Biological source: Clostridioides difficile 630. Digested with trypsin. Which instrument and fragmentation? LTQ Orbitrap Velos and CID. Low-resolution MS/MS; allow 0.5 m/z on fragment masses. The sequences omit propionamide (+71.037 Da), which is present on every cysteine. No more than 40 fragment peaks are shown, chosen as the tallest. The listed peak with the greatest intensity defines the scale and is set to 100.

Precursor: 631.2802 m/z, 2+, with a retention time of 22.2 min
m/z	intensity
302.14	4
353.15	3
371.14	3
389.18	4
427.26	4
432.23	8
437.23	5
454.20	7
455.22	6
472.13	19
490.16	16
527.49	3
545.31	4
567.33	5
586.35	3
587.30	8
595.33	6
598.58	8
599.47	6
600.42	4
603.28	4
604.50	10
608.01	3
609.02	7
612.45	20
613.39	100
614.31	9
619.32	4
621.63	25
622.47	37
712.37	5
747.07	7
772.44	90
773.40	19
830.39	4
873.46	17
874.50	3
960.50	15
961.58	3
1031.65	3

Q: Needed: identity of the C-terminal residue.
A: The residue is lysine (K).

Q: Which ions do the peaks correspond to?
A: 302.14 b3+ | 371.14 b4-H2O+ | 389.18 b4+ | 432.23 y4+ | 437.23 y8++ | 472.13 b5-H2O+ | 490.16 b5+ | 545.31 y10++ | 587.30 b6+ | 622.47 p-H2O++ | 772.44 y7+ | 773.40 y7+ iso1 | 830.39 b8+ | 873.46 y8+ | 874.50 y8+ iso1 | 960.50 y9+ | 961.58 y9+ iso1

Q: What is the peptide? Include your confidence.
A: {"GDESTPNEDGLK": "99%"}

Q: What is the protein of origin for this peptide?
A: 6-phospho-beta-glucosidase, bglA7 (bglA7, Q184X3), residues 96 to 107.

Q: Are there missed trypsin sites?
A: Zero missed sites.

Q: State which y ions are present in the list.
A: y4, y7, y8, y9 and y10.